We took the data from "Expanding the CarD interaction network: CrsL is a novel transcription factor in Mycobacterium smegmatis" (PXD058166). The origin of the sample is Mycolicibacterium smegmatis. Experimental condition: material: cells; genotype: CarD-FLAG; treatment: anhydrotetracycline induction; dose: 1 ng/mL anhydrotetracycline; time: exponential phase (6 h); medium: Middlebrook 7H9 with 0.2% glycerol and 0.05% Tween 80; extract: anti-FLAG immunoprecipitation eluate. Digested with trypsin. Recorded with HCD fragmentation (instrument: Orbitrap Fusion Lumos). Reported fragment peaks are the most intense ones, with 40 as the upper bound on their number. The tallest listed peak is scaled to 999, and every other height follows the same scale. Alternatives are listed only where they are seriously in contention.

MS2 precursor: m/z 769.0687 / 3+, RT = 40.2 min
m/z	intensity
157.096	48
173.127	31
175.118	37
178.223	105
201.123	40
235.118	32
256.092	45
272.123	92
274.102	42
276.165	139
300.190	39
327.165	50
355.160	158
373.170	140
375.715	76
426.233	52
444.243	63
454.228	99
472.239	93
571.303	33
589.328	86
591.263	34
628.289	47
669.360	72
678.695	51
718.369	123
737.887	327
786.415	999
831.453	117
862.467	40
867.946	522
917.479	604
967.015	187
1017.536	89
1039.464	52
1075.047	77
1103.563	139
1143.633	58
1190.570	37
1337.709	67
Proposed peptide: VGDTVVYPHH[Carbamidomethyl]GAALIEAIETR
Confidence: 75%
Measured neutral mass: 2304.184 Da
Assignments: 175.118 = y1, 276.165 = y2, 589.328 = y5, 718.369 = y6, 831.453 = y7, 1143.633 = y11, 1337.709 = y12, 669.360 = y12^2, 786.415 = y14^2, 867.946 = y15^2, 917.479 = y16^2, 967.015 = y17^2, 1017.536 = y18^2, 678.695 = y18^3, 1075.047 = y19^2, 1103.563 = y20^2, 157.096 = b2, 272.123 = b3, 373.170 = b4, 472.239 = b5, 571.303 = b6, 355.160 = b4-H2O, 454.228 = b5-H2O, 444.243 = a5, 173.127 = int. TV-CO, 201.123 = int. TV, 235.118 = int. PH, 256.092 = int. GDT-H2O, 274.102 = int. GDT, 300.190 = int. TVV, 628.289 = int. PHH[Carbamidomethyl]GAA